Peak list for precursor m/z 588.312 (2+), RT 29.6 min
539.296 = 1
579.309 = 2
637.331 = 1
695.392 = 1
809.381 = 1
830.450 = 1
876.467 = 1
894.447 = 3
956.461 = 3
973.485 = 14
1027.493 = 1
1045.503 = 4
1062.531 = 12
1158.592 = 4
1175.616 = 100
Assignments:
637.331 y5
809.381 y7
1062.531 y9
539.296 b5
695.392 b6
973.485 b8
1045.503 y9-NH3
956.461 b8-NH3
1027.493 b9-NH3
579.309 prec-H2O++
1175.616 prec
Match: LPRGDRYDAL, probability 0.99
Modified residues: none
Elemental formula: C51H82N16O16
Bonds covered: 5 of 9
Species: Homo sapiens
Observed mass: 1174.609 Da

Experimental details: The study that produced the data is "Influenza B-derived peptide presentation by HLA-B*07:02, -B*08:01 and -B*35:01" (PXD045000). The sample was taken from Homo sapiens. Recorded for this sample: strain: C1R.B*07:02; material: B-lymphoblastoid cells; genotype: transfected with HLA-B*07:02; treatment: uninfected; extract: HLA class I peptides immunopurified with W6/32 antibody; fraction: pool 4. Enzyme field: none; sample not digested. Analysis was carried out on Q Exactive.